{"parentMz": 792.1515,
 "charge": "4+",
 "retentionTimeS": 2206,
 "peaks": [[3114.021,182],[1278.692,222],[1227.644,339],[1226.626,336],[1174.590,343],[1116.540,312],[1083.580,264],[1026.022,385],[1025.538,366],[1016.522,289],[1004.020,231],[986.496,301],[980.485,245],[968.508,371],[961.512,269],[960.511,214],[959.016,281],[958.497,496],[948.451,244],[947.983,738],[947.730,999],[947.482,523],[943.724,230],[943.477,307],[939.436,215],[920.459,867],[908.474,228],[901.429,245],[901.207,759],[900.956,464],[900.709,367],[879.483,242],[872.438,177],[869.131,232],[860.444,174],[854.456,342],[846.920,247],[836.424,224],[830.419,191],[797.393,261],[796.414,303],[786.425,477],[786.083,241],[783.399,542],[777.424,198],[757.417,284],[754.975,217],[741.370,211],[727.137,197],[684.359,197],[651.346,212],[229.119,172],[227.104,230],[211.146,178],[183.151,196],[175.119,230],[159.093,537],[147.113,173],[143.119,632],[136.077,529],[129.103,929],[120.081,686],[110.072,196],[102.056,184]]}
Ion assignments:
| m/z | ion |
|---|---|
| 102.056 | immonium E |
| 110.072 | immonium H |
| 120.081 | immonium F |
| 136.077 | immonium Y |
| 175.119 | y1 |
| 741.370 | b8 |
| 797.393 | y15 2+ |
| 836.424 | b9-H2O |
| 846.920 | y16 2+ |
| 854.456 | b9 |
| 872.438 | y8 |
| 920.459 | y17 2+ |
| 968.508 | y18-NH3 2+ |
| 1016.522 | y19-H2O 2+ |
| 1025.538 | y19 2+ |
| 1116.540 | b11 |
| 1226.626 | y12 |
Best hit: SASGHSITLFDPLFVTEHPLSGSGYGYAVR (confidence 60%)

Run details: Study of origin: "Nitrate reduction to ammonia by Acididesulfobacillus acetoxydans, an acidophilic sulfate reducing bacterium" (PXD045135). Source organism: Acididesulfobacillus acetoxydans. Acididesulfobacillus acetoxydans, an acidophilic sulfate reducer, was grown with nitrate or sulfate as electron acceptor to find enzymes of dissimilatory nitrate reduction to ammonium. Comparative proteomics of four biological replicates per condition was performed. Sample details: strain: DSM 29876; material: cells; medium: anoxic basal medium with glycerol and yeast extract; time: mid-exponential phase; treatment: nitrate as electron acceptor (20 mM nitrate). Digestion protease: trypsin. How were the spectra acquired? On Orbitrap Exploris 480, using HCD.